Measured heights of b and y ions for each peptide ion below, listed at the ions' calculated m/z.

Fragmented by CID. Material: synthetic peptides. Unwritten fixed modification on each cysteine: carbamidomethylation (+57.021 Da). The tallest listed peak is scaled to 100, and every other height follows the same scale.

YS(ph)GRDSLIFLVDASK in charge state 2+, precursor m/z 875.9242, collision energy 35
mz=305.182 int=25 y3
mz=331.069 int=3 b2
mz=388.090 int=4 b3
mz=390.219 int=4 y7++
mz=420.209 int=17 y4
mz=430.171 int=4 b7++
mz=446.761 int=5 y8++
mz=486.713 int=3 b8++
mz=503.303 int=3 y9++
mz=519.277 int=11 y5
mz=544.192 int=6 b4
mz=546.819 int=8 y10++
mz=560.247 int=8 b9++
mz=604.332 int=3 y11++
mz=632.361 int=17 y6
mz=659.219 int=17 b5
mz=666.323 int=6 b11++
mz=682.383 int=7 y12++
mz=710.893 int=100 y13++
mz=723.837 int=5 b12++
mz=746.250 int=13 b6
mz=759.355 int=24 b13++
mz=779.430 int=45 y7
mz=794.393 int=23 y14++
mz=802.871 int=11 b14++
mz=859.335 int=20 b7
mz=892.514 int=13 y8
mz=972.419 int=10 b8
mz=1005.598 int=12 y9
mz=1092.630 int=21 y10
mz=1119.487 int=13 b9
mz=1207.657 int=7 y11
mz=1232.571 int=11 b10
mz=1331.640 int=11 b11
mz=1363.758 int=2 y12
mz=1420.779 int=8 y13
mz=1446.667 int=9 b12
mz=1517.704 int=3 b13
mz=1604.736 int=5 b14

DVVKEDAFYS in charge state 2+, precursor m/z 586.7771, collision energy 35
mz=215.103 int=8 b2
mz=269.113 int=26 y2
mz=314.171 int=4 b3
mz=416.182 int=6 y3
mz=430.195 int=4 y7++
mz=442.266 int=4 b4
mz=452.724 int=4 b8++
mz=479.729 int=2 y8++
mz=487.219 int=12 y4
mz=529.264 int=6 y9++
mz=534.256 int=100 b9++
mz=571.309 int=4 b5
mz=686.336 int=6 b6
mz=757.373 int=12 b7
mz=859.383 int=8 y7
mz=904.441 int=80 b8
mz=958.452 int=14 y8
mz=1067.504 int=4 b9

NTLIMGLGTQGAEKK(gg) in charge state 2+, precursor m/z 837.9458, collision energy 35
mz=261.156 int=8 y1
mz=329.182 int=9 b3
mz=389.251 int=13 y2
mz=438.233 int=1 y7++
mz=442.266 int=20 b4
mz=518.293 int=16 y3
mz=523.285 int=13 y9++
mz=573.307 int=13 b5
mz=589.330 int=11 y4
mz=617.316 int=9 y11++
mz=630.328 int=9 b6
mz=646.352 int=19 y5
mz=673.858 int=29 y12++
mz=707.872 int=19 b14++
mz=730.401 int=31 y13++
mz=743.412 int=21 b7
mz=774.410 int=26 y6
mz=780.924 int=100 y14++
mz=875.458 int=20 y7
mz=901.481 int=8 b9
mz=932.480 int=56 y8
mz=1029.540 int=17 b10
mz=1045.564 int=14 y9
mz=1086.561 int=11 b11
mz=1102.585 int=51 y10
mz=1157.598 int=9 b12
mz=1233.626 int=51 y11
mz=1286.641 int=6 b13
mz=1346.710 int=13 y12
mz=1414.736 int=10 b14
mz=1459.794 int=1 y13

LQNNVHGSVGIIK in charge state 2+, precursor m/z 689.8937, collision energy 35
mz=242.150 int=10 b2
mz=260.197 int=15 y2
mz=337.216 int=1 y7++
mz=356.193 int=2 b3
mz=373.281 int=1 y3
mz=382.196 int=1 b7++
mz=405.745 int=1 y8++
mz=430.302 int=15 y4
mz=455.279 int=3 y9++
mz=470.236 int=9 b4
mz=503.757 int=7 b10++
mz=512.301 int=4 y10++
mz=529.371 int=13 y5
mz=560.299 int=20 b11++
mz=569.304 int=57 b5
mz=616.403 int=11 y6
mz=616.841 int=13 b12++
mz=633.352 int=13 y12++
mz=673.424 int=69 y7
mz=706.363 int=19 b6
mz=763.385 int=9 b7
mz=810.483 int=100 y8
mz=850.417 int=8 b8
mz=909.552 int=23 y9
mz=949.485 int=11 b9
mz=1006.506 int=5 b10
mz=1023.595 int=20 y10
mz=1119.591 int=33 b11
mz=1137.637 int=35 y11
mz=1232.675 int=22 b12

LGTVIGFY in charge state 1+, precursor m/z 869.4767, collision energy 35
mz=329.150 int=6 y2
mz=371.229 int=9 b4
mz=484.313 int=42 b5
mz=499.255 int=42 y4
mz=541.334 int=12 b6
mz=598.324 int=9 y5
mz=688.403 int=100 b7
mz=699.371 int=6 y6
mz=756.393 int=18 y7

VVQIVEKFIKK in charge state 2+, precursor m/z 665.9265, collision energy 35
mz=199.144 int=9 b2
mz=275.208 int=16 y2
mz=327.203 int=59 b3
mz=388.292 int=11 y3
mz=440.287 int=27 b4
mz=446.287 int=2 y7++
mz=472.284 int=3 b8++
mz=502.829 int=9 y8++
mz=535.360 int=45 y4
mz=539.355 int=19 b5
mz=566.858 int=83 y9++
mz=592.874 int=6 b10++
mz=616.392 int=41 y10++
mz=668.398 int=6 b6
mz=792.498 int=56 y6
mz=796.493 int=8 b7
mz=891.566 int=100 y7
mz=943.561 int=31 b8
mz=1004.650 int=70 y8
mz=1056.645 int=78 b9
mz=1132.709 int=34 y9
mz=1184.740 int=22 b10

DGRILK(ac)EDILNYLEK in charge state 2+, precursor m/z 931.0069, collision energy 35
mz=276.155 int=2 y2
mz=329.157 int=1 b3
mz=389.239 int=5 y3
mz=442.241 int=1 b4
mz=485.254 int=2 b8++
mz=504.274 int=2 y8++
mz=541.796 int=4 b9++
mz=552.303 int=9 y4
mz=555.325 int=4 b5
mz=598.338 int=3 b10++
mz=655.359 int=3 b11++
mz=666.346 int=10 y5
mz=725.430 int=6 b6
mz=736.891 int=29 b12++
mz=766.932 int=1 y12++
mz=779.430 int=6 y6
mz=793.433 int=2 b13++
mz=844.983 int=3 y13++
mz=854.473 int=16 b7
mz=857.954 int=2 b14++
mz=873.493 int=100 y14++
mz=892.514 int=24 y7
mz=969.500 int=34 b8
mz=1007.541 int=5 y8
mz=1082.584 int=14 b9
mz=1136.583 int=4 y9
mz=1195.668 int=18 b10
mz=1306.689 int=4 y10
mz=1309.711 int=16 b11
mz=1419.773 int=2 y11
mz=1472.774 int=10 b12
mz=1532.857 int=2 y12
mz=1585.858 int=10 b13
mz=1714.901 int=7 b14

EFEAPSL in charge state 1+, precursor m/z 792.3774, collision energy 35
mz=277.118 int=2 b2
mz=316.187 int=100 y3
mz=387.224 int=15 y4
mz=406.161 int=5 b3
mz=477.198 int=18 b4
mz=516.266 int=4 y5
mz=574.251 int=6 b5
mz=661.283 int=21 b6